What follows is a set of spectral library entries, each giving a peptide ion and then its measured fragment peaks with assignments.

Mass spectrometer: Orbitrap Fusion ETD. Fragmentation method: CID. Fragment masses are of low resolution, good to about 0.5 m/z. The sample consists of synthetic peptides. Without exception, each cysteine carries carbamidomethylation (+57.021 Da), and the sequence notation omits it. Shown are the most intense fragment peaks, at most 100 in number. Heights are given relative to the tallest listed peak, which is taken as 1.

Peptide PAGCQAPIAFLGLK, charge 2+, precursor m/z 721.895
386.20, 0.091 "b(4)"
430.27, 0.086 "y(4)"
514.07, 0.111
535.01, 0.083
557.27, 0.107 "a(6)"
560.33, 0.083
564.38, 0.086
572.21, 0.078
573.30, 0.110
577.41, 0.110 "y(5)"
585.44, 0.107 "b(6)"
591.31, 0.102
592.55, 0.080
600.25, 0.117
601.63, 0.099
608.56, 0.101
609.33, 0.083
616.32, 0.078
617.43, 0.085
619.71, 0.095
622.36, 0.109
623.41, 0.088
625.63, 0.091
629.13, 0.081
631.30, 0.118
646.55, 0.098
648.67, 0.220
649.63, 0.167
650.94, 0.144
651.97, 0.100
656.35, 0.083
658.37, 0.121
665.52, 0.119
666.32, 0.134
671.57, 0.075
674.25, 0.090
675.60, 0.095
677.10, 0.089
678.34, 0.240
679.44, 0.129
680.61, 0.094
682.29, 0.103 "b(7)"
685.03, 0.080
686.54, 0.164
687.40, 0.098
690.19, 0.220
691.03, 0.165
692.14, 0.086
694.09, 0.406
695.53, 0.084
698.17, 0.113
699.13, 0.169
700.16, 0.239
701.22, 0.175
703.13, 0.167
704.15, 0.761
705.20, 0.261
707.20, 0.136
707.92, 0.131
710.37, 0.378
711.39, 0.085
713.05, 1.000 "precursor-H2O++"
713.88, 0.283
776.60, 0.084
783.09, 0.097
795.45, 0.157 "b(8)"
809.25, 0.078
851.36, 0.095
858.62, 0.438 "y(8)"
859.57, 0.258 "y(8) iso1"
860.45, 0.106
866.45, 0.157 "b(9)"
867.51, 0.093 "b(9) iso1"
893.94, 0.078
897.58, 0.084
903.57, 0.087
912.03, 0.088
917.53, 0.110
918.58, 0.075
927.70, 0.080
928.65, 0.098
929.63, 0.249 "y(9)"
930.65, 0.158 "y(9) iso1"
933.62, 0.112
939.58, 0.078
940.64, 0.093
953.31, 0.108
960.41, 0.102
961.07, 0.110
968.61, 0.192
969.66, 0.232
970.61, 0.129
986.74, 0.080
996.47, 0.091
1013.61, 0.081 "b(10)"
1057.63, 0.108 "y(10)"
1058.69, 0.098
1132.60, 0.095
1274.72, 0.101 "y(12)"
1275.70, 0.108
Confidence in the match: 99%

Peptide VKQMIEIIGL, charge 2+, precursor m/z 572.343
189.18, 0.124 "y(2)"
302.17, 0.142 "y(3)"
376.13, 0.060
415.36, 0.150 "y(4)"
426.19, 0.104
441.25, 0.120
442.26, 0.077
444.26, 0.058
457.29, 0.058
459.26, 0.184 "a(4)"
464.33, 0.064
470.41, 0.066
478.35, 0.127
485.37, 0.058
486.41, 0.083
487.29, 0.220 "b(4)"
489.39, 0.058
492.65, 0.073
497.30, 0.096
498.35, 0.067
501.24, 0.143
506.53, 0.152
507.57, 0.115
510.29, 0.065
515.12, 0.161
516.10, 0.130
517.20, 0.061
522.63, 0.091
526.37, 0.132 "y(5)-H2O"
527.34, 0.087
528.33, 0.116
529.38, 0.171
530.15, 0.059
531.13, 0.076
534.25, 0.060
536.13, 0.109
537.15, 0.117
538.32, 0.074
540.30, 0.104
542.57, 0.070
543.58, 0.113
544.34, 1.000 "y(5)"
545.49, 0.217 "y(5) iso1"
546.54, 0.082
547.36, 0.064
549.34, 0.143
550.38, 0.235
551.44, 0.069
552.30, 0.143
553.24, 0.378
554.29, 0.783
555.23, 0.315
556.86, 0.112
558.05, 0.253
559.10, 0.081
560.39, 0.162
561.27, 0.090
562.68, 0.436
563.38, 0.748 "precursor-H2O++"
564.10, 0.129
565.94, 0.151
600.31, 0.598 "b(5)"
601.38, 0.117 "b(5) iso1"
655.37, 0.056
657.37, 0.111 "y(6)"
670.48, 0.061
681.52, 0.081
683.46, 0.062
686.17, 0.096
687.41, 0.102
691.58, 0.061
700.53, 0.068
701.38, 0.059
707.45, 0.065
715.07, 0.060
716.02, 0.083
720.36, 0.113
725.30, 0.058
726.42, 0.068
727.46, 0.081
729.41, 0.242 "b(6)"
730.51, 0.062 "b(6) iso1"
734.65, 0.062
736.60, 0.095
737.55, 0.075
743.60, 0.086
751.23, 0.058
752.06, 0.077
772.17, 0.100
773.11, 0.106
840.48, 0.068
842.51, 0.270 "b(7)"
843.51, 0.065 "b(7) iso1"
883.35, 0.076
899.50, 0.058 "y(8)-NH3"
916.48, 0.174 "y(8)"
917.57, 0.062 "y(8) iso1"
955.54, 0.420 "b(8)"
956.55, 0.124 "b(8) iso1"
1012.56, 0.071 "b(9)"
Confidence in the match: 99%

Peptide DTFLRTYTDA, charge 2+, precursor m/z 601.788
205.09, 0.103 "y(2)"
217.09, 0.097 "b(2)"
306.05, 0.127 "y(3)"
342.35, 0.055
346.07, 0.097 "b(3)-H2O"
358.21, 0.091
364.13, 0.046 "b(3)"
401.23, 0.081
428.57, 0.045
429.23, 0.438
430.17, 0.051
449.26, 0.073
454.38, 0.044
455.32, 0.051
469.26, 0.085 "y(4)"
470.26, 0.046
477.22, 0.086 "b(4)"
480.88, 0.056
488.22, 0.067
490.97, 0.066
493.78, 0.136 "y(8)++"
499.69, 0.068
501.13, 0.046
502.07, 0.045
509.22, 0.083
510.32, 0.042
516.31, 0.174
517.26, 0.065
519.60, 0.048
525.35, 0.042
526.38, 0.112
527.29, 0.058
528.12, 0.046
528.96, 0.050
530.84, 0.186
531.60, 0.075
535.29, 0.053
538.32, 0.049
539.31, 0.057
543.33, 0.047
544.61, 0.043
548.44, 0.175
549.18, 0.043
552.39, 0.066
553.36, 0.044
557.41, 0.576 "b(9)++"
558.39, 0.049
559.34, 0.052
560.48, 0.060
561.30, 0.051
564.02, 0.051
566.19, 0.088
567.35, 0.045
569.26, 0.054
570.12, 0.201 "y(5)"
571.03, 0.073 "y(5) iso1"
572.24, 0.043
573.39, 0.201
574.41, 0.115
575.99, 0.063
577.24, 0.059
579.43, 0.121
580.51, 0.093
581.56, 0.084
582.45, 0.067
583.41, 0.436
584.29, 0.273
585.29, 0.066
586.25, 0.065
587.30, 0.049
588.17, 0.058
589.27, 0.114
590.07, 0.089
592.61, 1.000 "precursor-H2O++"
593.29, 0.386
595.33, 0.082
623.64, 0.044
633.37, 0.180 "b(5)"
637.08, 0.049
703.39, 0.050
714.67, 0.051
726.36, 0.177 "y(6)"
734.44, 0.104 "b(6)"
763.66, 0.044
771.44, 0.087
780.63, 0.044
781.49, 0.047
788.33, 0.044
789.34, 0.049
797.43, 0.047
808.61, 0.061
815.37, 0.075
816.54, 0.057
839.50, 0.141 "y(7)"
845.49, 0.051
897.46, 0.356 "b(7)"
898.44, 0.082 "b(7) iso1"
986.55, 0.099 "y(8)"
998.46, 0.331 "b(8)"
999.55, 0.085 "b(8) iso1"
Confidence in the match: 99%